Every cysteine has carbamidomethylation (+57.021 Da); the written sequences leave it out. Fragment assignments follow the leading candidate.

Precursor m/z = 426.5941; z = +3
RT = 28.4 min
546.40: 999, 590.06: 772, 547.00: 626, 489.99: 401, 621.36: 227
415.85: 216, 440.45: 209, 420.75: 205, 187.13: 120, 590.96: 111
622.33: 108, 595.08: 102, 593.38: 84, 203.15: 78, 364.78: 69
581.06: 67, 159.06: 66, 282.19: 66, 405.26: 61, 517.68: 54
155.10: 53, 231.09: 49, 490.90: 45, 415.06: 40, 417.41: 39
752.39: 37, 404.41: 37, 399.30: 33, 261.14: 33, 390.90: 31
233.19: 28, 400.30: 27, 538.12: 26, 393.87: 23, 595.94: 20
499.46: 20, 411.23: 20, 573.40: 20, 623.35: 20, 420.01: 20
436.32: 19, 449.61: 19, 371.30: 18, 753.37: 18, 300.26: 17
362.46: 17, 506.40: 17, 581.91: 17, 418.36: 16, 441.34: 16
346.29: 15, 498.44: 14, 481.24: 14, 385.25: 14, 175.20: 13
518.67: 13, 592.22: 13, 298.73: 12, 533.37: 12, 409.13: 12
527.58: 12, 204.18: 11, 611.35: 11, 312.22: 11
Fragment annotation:
159.06 a2
187.13 b2
282.19 b3-H2O
390.90 y6^2
399.30 b4
420.75 prec-H2O^3
440.45 y7^2
489.99 y8^2
546.40 y9^2
590.06 y10^2
Peptide call: VSLVVNQLLHR
Estimated probability: 99%
Modifications: none
Calculated monoisotopic mass: 1276.7616 Da
Intensity explained: 52%
Backbone bonds with an ion: 5 of 10

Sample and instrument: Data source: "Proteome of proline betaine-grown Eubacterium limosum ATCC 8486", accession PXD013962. The origin of the sample is Eubacterium limosum. Conditions of this sample: strain: ATCC 8486; material: cells; medium: defined medium with 50 mM proline betaine; treatment: growth substrate proline betaine. Cleavage enzyme: trypsin. Spectra from Orbitrap Fusion. Fragment tolerance: 0.5 m/z.